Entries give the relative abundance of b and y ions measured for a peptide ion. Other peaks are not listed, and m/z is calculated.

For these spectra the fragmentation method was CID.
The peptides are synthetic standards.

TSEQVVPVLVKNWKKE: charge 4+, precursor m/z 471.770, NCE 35
148.060 (I=1) = y1+ | 189.087 (I=2) = b2+ | 197.448 (I=1) = y4+++ | 276.155 (I=1) = y2+ | 278.161 (I=1) = y6+++ | 295.668 (I=1) = y4++ | 311.184 (I=1) = y7+++ | 318.130 (I=1) = b3+ |
348.878 (I=1) = y8+++ | 352.690 (I=1) = y5++ | 381.901 (I=1) = y9+++ | 404.250 (I=1) = y3+ | 414.252 (I=68) = y10+++ | 446.188 (I=4) = b4+ | 447.275 (I=5) = y11+++ | 466.272 (I=1) = y7++ |
480.298 (I=1) = y12+++ | 522.814 (I=4) = y8++ | 522.984 (I=4) = y13+++ | 536.975 (I=1) = b14+++ | 545.257 (I=35) = b5+ | 572.348 (I=4) = y9++ | 579.673 (I=1) = b15+++ | 590.850 (I=1) = b11++ |
595.009 (I=3) = y15+++ | 620.874 (I=100) = y10++ | 644.325 (I=6) = b6+ | 670.408 (I=3) = y11++ | 704.373 (I=1) = y5+ | 719.943 (I=1) = y12++ | 740.912 (I=1) = b13++ | 741.378 (I=1) = b7+ |
783.972 (I=1) = y13++ | 832.468 (I=1) = y6+ | 840.446 (I=1) = b8+ | 931.536 (I=1) = y7+ | 953.530 (I=1) = b9+ | 1044.620 (I=1) = y8+

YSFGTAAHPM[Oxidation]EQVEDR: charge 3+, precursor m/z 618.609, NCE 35
175.119 (I=1) = y1+ | 210.098 (I=1) = y3++ | 251.103 (I=10) = b2+ | 290.146 (I=1) = y2+ | 388.183 (I=1) = y6++ | 398.171 (I=1) = b3+ | 418.190 (I=1) = b8++ | 419.188 (I=1) = y3+ |
455.193 (I=1) = b4+ | 510.227 (I=3) = y8++ | 518.257 (I=1) = y4+ | 540.234 (I=1) = b10++ | 556.240 (I=1) = b5+ | 578.756 (I=2) = y9++ | 604.756 (I=1) = b11++ | 614.275 (I=1) = y10++ |
627.277 (I=1) = b6+ | 646.315 (I=1) = y5+ | 649.793 (I=5) = y11++ | 668.785 (I=1) = b12++ | 698.314 (I=1) = b7+ | 700.317 (I=9) = y12++ | 718.319 (I=1) = b13++ | 728.828 (I=40) = y13++ |
775.358 (I=1) = y6+ | 782.840 (I=1) = b14++ | 802.362 (I=100) = y14++ | 835.373 (I=1) = b8+ | 840.354 (I=1) = b15++ | 845.878 (I=21) = y15++ | 922.393 (I=1) = y7+ | 932.426 (I=1) = b9+ |
1019.446 (I=2) = y8+ | 1079.462 (I=1) = b10+ | 1156.505 (I=1) = y9+ | 1227.542 (I=1) = y10+

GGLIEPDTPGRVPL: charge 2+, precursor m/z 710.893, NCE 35
228.134 (I=2) = b3+ | 229.155 (I=15) = y2+ | 328.223 (I=4) = y3+ | 341.218 (I=6) = b4+ | 370.227 (I=1) = y7++ | 470.261 (I=25) = b5+ | 476.267 (I=5) = y9++ | 484.324 (I=1) = y4+ |
540.788 (I=4) = y10++ | 547.285 (I=1) = b11++ | 567.314 (I=1) = b6+ | 596.820 (I=17) = b12++ | 597.330 (I=17) = y11++ | 638.398 (I=23) = y6+ | 645.346 (I=8) = b13++ | 653.872 (I=3) = y12++ |
682.341 (I=4) = b7+ | 682.383 (I=4) = y13++ | 739.446 (I=6) = y7+ | 783.388 (I=17) = b8+ | 854.473 (I=2) = y8+ | 880.441 (I=1) = b9+ | 937.463 (I=1) = b10+ | 951.526 (I=100) = y9+ |
1080.568 (I=21) = y10+ | 1093.564 (I=7) = b11+ | 1192.632 (I=52) = b12+ | 1193.652 (I=21) = y11+

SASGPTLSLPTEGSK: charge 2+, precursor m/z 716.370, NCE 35
234.145 (I=1) = y2+ | 246.108 (I=1) = b3+ | 291.166 (I=2) = y3+ | 303.130 (I=2) = b4+ | 366.200 (I=1) = y7++ | 400.183 (I=1) = b5+ | 420.209 (I=4) = y4+ | 466.258 (I=1) = y9++ |
501.230 (I=2) = b6+ | 521.257 (I=2) = y5+ | 565.309 (I=18) = y11++ | 593.819 (I=24) = y12++ | 614.314 (I=20) = b7+ | 618.309 (I=92) = y6+ | 637.335 (I=42) = y13++ | 672.854 (I=4) = y14++ |
701.346 (I=22) = b8+ | 731.393 (I=41) = y7+ | 814.430 (I=25) = b9+ | 818.425 (I=100) = y8+ | 931.509 (I=10) = y9+ | 1012.531 (I=2) = b11+ | 1032.557 (I=3) = y10+ | 1129.610 (I=12) = y11+ |
1141.573 (I=5) = b12+ | 1186.631 (I=5) = y12+ | 1198.595 (I=1) = b13+ | 1273.663 (I=2) = y13+ | 1285.627 (I=3) = b14+

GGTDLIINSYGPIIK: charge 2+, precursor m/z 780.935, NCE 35
260.197 (I=5) = y2+ | 331.125 (I=3) = b4+ | 373.281 (I=1) = y3+ | 444.209 (I=15) = b5+ | 470.334 (I=59) = y4+ | 527.355 (I=54) = y5+ | 557.293 (I=33) = b6+ | 615.876 (I=1) = y11++ |
670.377 (I=33) = b7+ | 673.390 (I=1) = y12++ | 690.419 (I=33) = y6+ | 752.424 (I=6) = y14++ | 784.420 (I=1) = b8+ | 871.452 (I=12) = b9+ | 891.493 (I=66) = y8+ | 1004.578 (I=100) = y9+ |
1034.515 (I=17) = b10+ | 1091.537 (I=38) = b11+ | 1117.662 (I=36) = y10+ | 1188.589 (I=1) = b12+ | 1230.746 (I=4) = y11+ | 1301.674 (I=14) = b13+ | 1345.773 (I=1) = y12+ | 1414.758 (I=22) = b14+

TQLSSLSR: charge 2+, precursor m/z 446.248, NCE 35
175.119 (I=1) = y1+ | 230.114 (I=50) = b2+ | 262.151 (I=3) = y2+ | 275.153 (I=1) = y5++ | 331.695 (I=1) = y6++ | 343.198 (I=18) = b3+ | 375.235 (I=3) = y3+ | 395.725 (I=2) = y7++ |
430.230 (I=3) = b4+ | 462.267 (I=7) = y4+ | 517.262 (I=1) = b5+ | 549.299 (I=38) = y5+ | 630.346 (I=1) = b6+ | 662.383 (I=100) = y6+ | 717.378 (I=1) = b7+ | 790.442 (I=1) = y7+

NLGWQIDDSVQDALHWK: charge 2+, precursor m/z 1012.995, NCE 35
333.192 (I=5) = y2+ | 470.251 (I=10) = y3+ | 471.235 (I=7) = b4+ | 498.767 (I=6) = y8++ | 542.283 (I=7) = y9++ | 583.335 (I=23) = y4+ | 599.294 (I=13) = b5+ | 654.372 (I=24) = y5+ |
657.310 (I=13) = y11++ | 712.378 (I=16) = b6+ | 769.399 (I=39) = y6+ | 777.881 (I=14) = y13++ | 827.405 (I=22) = b7+ | 870.921 (I=100) = y14++ | 897.458 (I=56) = y7+ | 899.431 (I=55) = y15++ |
939.942 (I=35) = b16++ | 942.432 (I=25) = b8+ | 955.973 (I=51) = y16++ | 996.526 (I=54) = y8+ | 1029.464 (I=6) = b9+ | 1083.558 (I=26) = y9+ | 1128.532 (I=2) = b10+ | 1198.585 (I=18) = y10+ |
1256.591 (I=9) = b11+ | 1313.612 (I=34) = y11+ | 1371.618 (I=8) = b12+ | 1426.696 (I=20) = y12+ | 1442.655 (I=2) = b13+ | 1554.755 (I=7) = y13+ | 1555.739 (I=7) = b14+ | 1692.798 (I=9) = b15+ |
1740.834 (I=7) = y14+ | 1797.855 (I=6) = y15+ | 1878.877 (I=5) = b16+

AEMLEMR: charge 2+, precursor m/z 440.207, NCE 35
175.119 (I=4) = y1+ | 201.087 (I=38) = b2+ | 306.159 (I=14) = y2+ | 332.127 (I=16) = b3+ | 340.167 (I=10) = y5++ | 404.688 (I=3) = y6++ | 435.202 (I=18) = y3+ | 445.212 (I=12) = b4+ |
548.286 (I=32) = y4+ | 574.254 (I=8) = b5+ | 679.327 (I=100) = y5+ | 705.295 (I=5) = b6+ | 808.369 (I=1) = y6+

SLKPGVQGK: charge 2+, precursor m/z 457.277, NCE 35
147.113 (I=1) = y1+ | 201.123 (I=3) = b2+ | 204.134 (I=2) = y2+ | 216.134 (I=1) = y4++ | 242.150 (I=1) = b5++ | 291.684 (I=1) = b6++ | 293.171 (I=1) = y6++ | 329.218 (I=2) = b3+ |
332.193 (I=2) = y3+ | 355.713 (I=1) = b7++ | 357.219 (I=34) = y7++ | 384.224 (I=1) = b8++ | 413.761 (I=2) = y8++ | 426.271 (I=2) = b4+ | 431.261 (I=2) = y4+ | 488.283 (I=2) = y5+ |
582.361 (I=2) = b6+ | 585.336 (I=100) = y6+ | 710.420 (I=2) = b7+ | 713.430 (I=14) = y7+ | 767.441 (I=2) = b8+ | 826.515 (I=1) = y8+

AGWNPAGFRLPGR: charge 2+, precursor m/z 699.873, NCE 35
232.140 (I=2) = y2+ | 315.145 (I=18) = b3+ | 329.193 (I=59) = y3+ | 373.227 (I=4) = y6++ | 401.738 (I=9) = y7++ | 429.188 (I=27) = b4+ | 437.256 (I=10) = y8++ | 442.277 (I=58) = y4+ |
479.238 (I=1) = b9++ | 485.783 (I=100) = y9++ | 526.241 (I=8) = b5+ | 542.804 (I=32) = y10++ | 584.307 (I=2) = b11++ | 597.278 (I=10) = b6+ | 598.378 (I=10) = y5+ | 635.844 (I=35) = y11++ |
654.299 (I=7) = b7+ | 664.355 (I=21) = y12++ | 745.447 (I=6) = y6+ | 801.368 (I=6) = b8+ | 802.468 (I=13) = y7+ | 873.505 (I=5) = y8+ | 957.469 (I=56) = b9+ | 970.558 (I=31) = y9+ |
1070.553 (I=61) = b10+ | 1084.601 (I=5) = y10+ | 1167.606 (I=3) = b11+ | 1224.627 (I=47) = b12+ | 1270.680 (I=2) = y11+